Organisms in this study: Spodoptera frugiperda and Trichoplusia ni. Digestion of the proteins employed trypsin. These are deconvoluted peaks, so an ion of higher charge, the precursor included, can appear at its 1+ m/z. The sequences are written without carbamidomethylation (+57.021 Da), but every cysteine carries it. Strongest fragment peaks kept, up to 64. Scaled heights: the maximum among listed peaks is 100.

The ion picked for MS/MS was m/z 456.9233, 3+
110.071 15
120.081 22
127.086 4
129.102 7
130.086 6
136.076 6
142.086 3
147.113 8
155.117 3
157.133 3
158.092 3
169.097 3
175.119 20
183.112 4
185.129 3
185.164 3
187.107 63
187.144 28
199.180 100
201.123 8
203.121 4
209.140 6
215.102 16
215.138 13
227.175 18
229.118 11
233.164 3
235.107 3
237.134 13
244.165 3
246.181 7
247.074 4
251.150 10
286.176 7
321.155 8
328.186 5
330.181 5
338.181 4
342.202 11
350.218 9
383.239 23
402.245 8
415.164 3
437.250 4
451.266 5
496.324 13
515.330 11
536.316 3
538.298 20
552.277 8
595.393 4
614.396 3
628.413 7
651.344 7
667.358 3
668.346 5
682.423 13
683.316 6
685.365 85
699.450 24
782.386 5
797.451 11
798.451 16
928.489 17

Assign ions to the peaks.
a2 199.180; y3 383.239; b2 227.175; y8 928.489; Imm-H 110.071; y6 682.423; y4 496.324; y7 797.451; b3 342.202; internal VIH 350.218; y1 147.113; y1-H2O 129.102; y2 246.181; y1-NH3 130.086; internal IDV 328.186; internal SVIH 437.250; y5 595.393

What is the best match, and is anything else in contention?
IIDVMDSVIHVK (confidence 99%)

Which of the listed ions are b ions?
b2 and b3.

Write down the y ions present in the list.
y1, y2, y3, y4, y5, y6, y7 and y8.

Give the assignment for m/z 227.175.
m/z 227.175 is assigned as b2, that is, the first 2 residues (II), charge 1+.